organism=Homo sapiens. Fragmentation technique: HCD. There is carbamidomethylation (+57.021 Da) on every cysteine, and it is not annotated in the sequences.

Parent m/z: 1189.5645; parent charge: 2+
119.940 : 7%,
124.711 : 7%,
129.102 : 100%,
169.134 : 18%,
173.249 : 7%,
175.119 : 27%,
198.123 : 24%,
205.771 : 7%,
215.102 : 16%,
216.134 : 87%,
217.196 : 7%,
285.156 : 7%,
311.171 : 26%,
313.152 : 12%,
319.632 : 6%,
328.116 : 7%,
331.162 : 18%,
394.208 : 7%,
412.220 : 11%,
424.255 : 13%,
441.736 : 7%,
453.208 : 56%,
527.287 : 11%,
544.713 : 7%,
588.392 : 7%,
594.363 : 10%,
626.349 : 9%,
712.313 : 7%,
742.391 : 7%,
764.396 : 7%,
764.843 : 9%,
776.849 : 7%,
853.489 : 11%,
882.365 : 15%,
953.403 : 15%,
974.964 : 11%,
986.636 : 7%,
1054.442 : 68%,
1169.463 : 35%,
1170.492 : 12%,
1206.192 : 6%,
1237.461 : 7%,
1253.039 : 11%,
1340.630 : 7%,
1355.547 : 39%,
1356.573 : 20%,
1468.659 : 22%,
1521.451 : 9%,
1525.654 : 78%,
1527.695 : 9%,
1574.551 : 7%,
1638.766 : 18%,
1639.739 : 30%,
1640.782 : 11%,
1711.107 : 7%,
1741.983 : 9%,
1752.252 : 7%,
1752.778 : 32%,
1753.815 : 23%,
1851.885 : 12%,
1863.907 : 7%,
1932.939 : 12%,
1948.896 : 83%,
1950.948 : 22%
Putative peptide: VDSKPVNLGLWDTAGQEDYDR
Est. probability: 99%
Elemental formula: C103H156N28O37
Mass error: -1.8 ppm
Organism: Homo sapiens
What each peak is: 216.134 internal SK, 1948.896 y17, 1525.654 y13, 1054.442 y9, 453.208 y3, 1355.547 y11, 1169.463 y10, 1752.778 y15, 175.119 y1, 311.171 internal PVN, 198.123 internal SK-H2O, 1468.659 y12, 1638.766 y14, 331.162 internal DSK, 215.102 b2, 882.365 y7, 953.403 y8, 424.255 internal PVNL, 313.152 internal DSK-H2O, 1851.885 y16, 527.287 b5, 974.964 y17(2+), 412.220 b4-H2O, 853.489 b8, 594.363 internal PVNLGL, 626.349 b6, 285.156 internal NLG